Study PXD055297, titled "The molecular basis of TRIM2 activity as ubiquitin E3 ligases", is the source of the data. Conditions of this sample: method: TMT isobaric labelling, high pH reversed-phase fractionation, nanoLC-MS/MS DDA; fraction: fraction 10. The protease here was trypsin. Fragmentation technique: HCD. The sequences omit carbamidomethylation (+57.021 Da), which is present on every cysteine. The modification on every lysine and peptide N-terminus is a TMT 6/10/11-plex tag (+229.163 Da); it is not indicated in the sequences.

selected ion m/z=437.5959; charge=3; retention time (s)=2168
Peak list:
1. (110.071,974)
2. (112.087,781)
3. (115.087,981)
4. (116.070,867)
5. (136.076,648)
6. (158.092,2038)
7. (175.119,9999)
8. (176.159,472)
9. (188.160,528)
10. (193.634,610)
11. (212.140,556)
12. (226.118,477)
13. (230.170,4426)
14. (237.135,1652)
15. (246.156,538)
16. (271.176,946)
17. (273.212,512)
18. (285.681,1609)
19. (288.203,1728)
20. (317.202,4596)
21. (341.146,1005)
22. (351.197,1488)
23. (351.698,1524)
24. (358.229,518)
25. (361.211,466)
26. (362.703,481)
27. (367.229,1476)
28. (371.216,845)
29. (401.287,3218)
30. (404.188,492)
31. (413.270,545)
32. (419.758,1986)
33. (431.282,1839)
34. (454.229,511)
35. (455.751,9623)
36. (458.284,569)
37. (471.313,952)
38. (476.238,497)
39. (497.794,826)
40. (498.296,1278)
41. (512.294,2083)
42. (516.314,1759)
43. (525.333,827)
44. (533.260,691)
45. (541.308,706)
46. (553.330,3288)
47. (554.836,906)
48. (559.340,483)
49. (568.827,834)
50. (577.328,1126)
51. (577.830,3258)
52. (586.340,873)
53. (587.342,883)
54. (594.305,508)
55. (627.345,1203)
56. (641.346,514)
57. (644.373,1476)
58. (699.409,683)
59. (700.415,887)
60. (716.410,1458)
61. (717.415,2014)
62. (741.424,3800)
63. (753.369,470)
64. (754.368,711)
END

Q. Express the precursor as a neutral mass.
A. Mass (neutral) 1309.766 Da, computed as (m/z − 1.00728) × 3.

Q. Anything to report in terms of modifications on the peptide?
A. No modification to report.

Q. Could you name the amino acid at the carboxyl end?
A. R = arginine.

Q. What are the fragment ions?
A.
* 175.119 = y1 +R
* 288.203 = y2 +I
* 401.287 = y3 +L
* 516.314 = y4 +D
* 644.373 = y5 +Q
* 741.424 = y6 +P
* 371.216 = y6^2
* 497.794 = y8^2 +PR
* 317.202 = b1 +S
* 285.681 = b3^2 +PR
* 455.751 = b6^2 +PQD
* 512.294 = b7^2 +L
* 158.092 = y1-17
* 271.176 = y2-17
* 627.345 = y5-17
* 362.703 = y6-17^2
* 553.330 = b3-17
* 226.118 = int(PQ)
* 341.146 = int(PQD)
* 454.229 = int(PQDL)
* 112.087 = imm R-17
* 230.170 = cleaved tag

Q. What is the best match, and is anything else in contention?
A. SPRPQDLIR
Chance of being right: 99%

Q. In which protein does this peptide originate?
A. Signal recognition particle subunit SRP68 (SRP68, Q9UHB9, Homo sapiens), residues 418 to 426 (other genes whose proteins hold it: 1).